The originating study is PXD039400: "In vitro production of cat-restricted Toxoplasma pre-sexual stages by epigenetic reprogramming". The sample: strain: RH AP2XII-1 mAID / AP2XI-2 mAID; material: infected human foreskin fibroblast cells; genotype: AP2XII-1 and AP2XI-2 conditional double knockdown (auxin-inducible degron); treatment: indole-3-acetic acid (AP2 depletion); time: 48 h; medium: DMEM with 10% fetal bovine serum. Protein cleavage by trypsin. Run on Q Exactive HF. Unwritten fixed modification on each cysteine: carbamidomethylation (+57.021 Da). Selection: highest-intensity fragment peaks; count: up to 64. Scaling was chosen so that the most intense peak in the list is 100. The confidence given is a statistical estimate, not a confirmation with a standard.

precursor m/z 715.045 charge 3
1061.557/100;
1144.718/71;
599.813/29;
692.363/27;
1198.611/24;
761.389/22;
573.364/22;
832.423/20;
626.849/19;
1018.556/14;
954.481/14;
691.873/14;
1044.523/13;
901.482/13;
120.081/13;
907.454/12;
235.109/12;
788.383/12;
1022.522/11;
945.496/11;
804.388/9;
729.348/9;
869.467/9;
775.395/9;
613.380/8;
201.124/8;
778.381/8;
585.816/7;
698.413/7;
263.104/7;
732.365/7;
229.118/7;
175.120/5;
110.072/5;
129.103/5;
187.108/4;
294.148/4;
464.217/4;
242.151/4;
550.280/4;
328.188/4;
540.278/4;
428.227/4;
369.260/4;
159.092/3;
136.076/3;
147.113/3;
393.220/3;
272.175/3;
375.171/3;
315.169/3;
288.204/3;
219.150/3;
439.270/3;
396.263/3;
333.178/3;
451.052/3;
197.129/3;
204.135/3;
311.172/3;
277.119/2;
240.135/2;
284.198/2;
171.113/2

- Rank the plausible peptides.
  RVLPFWFDHIAPSIMEGK
Confidence in the match: confident, 99%

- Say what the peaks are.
  imm(H) at 110.072 | imm(F) at 120.081 | y1-H2O+ at 129.103 | y1+ at 147.113 | imm(W) at 159.092 | y2-NH3+ at 187.108 | SI internal at 201.124 | y2+ at 204.135 | FD-CO internal at 235.109 | FD internal at 263.104 | y3-H2O+ at 315.169 | y3+ at 333.178 | b3+ at 369.260 | y4+ at 464.217 | b9++ at 599.813 | b5+ at 613.380 | b11++ at 691.873 | y7+ at 761.389 | b13-NH3++ at 775.395 | y8+ at 832.423 | b8-NH3+ at 1044.523 | b8+ at 1061.557 | b9+ at 1198.611

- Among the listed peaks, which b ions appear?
  b3, b5, b8, b9 and b11.

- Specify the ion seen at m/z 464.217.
  The peak at m/z 464.217 is assigned to y4+, which represents the last 4 residues (MEGK), charge 1+.